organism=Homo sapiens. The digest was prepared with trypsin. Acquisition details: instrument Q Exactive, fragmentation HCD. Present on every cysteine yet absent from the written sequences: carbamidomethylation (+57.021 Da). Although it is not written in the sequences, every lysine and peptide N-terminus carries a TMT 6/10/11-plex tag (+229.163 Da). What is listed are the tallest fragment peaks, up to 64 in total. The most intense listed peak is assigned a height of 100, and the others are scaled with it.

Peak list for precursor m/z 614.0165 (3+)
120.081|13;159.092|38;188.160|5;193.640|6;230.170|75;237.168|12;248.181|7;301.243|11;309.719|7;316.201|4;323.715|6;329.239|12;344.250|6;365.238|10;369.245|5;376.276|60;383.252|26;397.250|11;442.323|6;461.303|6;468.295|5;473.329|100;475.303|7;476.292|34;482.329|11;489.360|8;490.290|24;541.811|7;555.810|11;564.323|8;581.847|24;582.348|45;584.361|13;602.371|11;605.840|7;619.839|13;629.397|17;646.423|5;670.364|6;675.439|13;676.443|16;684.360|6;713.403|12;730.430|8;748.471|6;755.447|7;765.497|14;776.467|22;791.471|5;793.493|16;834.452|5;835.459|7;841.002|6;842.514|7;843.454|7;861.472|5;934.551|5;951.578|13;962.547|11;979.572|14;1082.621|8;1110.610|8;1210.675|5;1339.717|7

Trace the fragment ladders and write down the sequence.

For precursor m/z 614.0165 and charge 3+: neutral mass 1839.028 Da.

The y-ion series, read from the C-terminus, with a start of 19.018 (water plus a proton):
y1 376.276: +357.258 = K(+229.16)
y2 473.329: +97.053 = P
y3 602.371: +129.042 = E
y4 730.430: +128.059 = Q
y5 861.472: +131.042 = M
Interval from the last y ion to the full peptide (MH+): 978.56 = an unassigned stretch

Series: b; read from: N-terminus; start: a proton (1.007):
b ion 646.423: +645.416 = an unassigned stretch
b ion 793.493: +147.070 = F
b ion 979.572: +186.079 = W
b ion 1110.610: +131.038 = M

The steps fix {645.416}FWMQEPK, where a mass stands for residues that they leave open.

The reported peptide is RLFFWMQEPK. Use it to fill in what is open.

The gap of 645.416 is [+229.1629]-RLF, calculated 645.417.
Its calculated mass is 1839.027 Da, and the precursor gives 1839.028.

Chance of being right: 99%
Peak labels:
120.081,Imm-F
159.092,Imm-W
193.640,b1++
230.170,intact tag
237.168,y2++
323.715,b3++
376.276,y1
397.250,b4++
473.329,y2
482.329,b2-NH3
490.290,b5++
555.810,b6++
584.361,y3-H2O
602.371,y3
619.839,b7++
629.397,b3-NH3
646.423,b3
684.360,b8++
713.403,y4-NH3
730.430,y4
765.497,a4
776.467,b4-NH3
793.493,b4
843.454,y5-H2O
861.472,y5
951.578,a5
962.547,b5-NH3
979.572,b5
1082.621,a6
1110.610,b6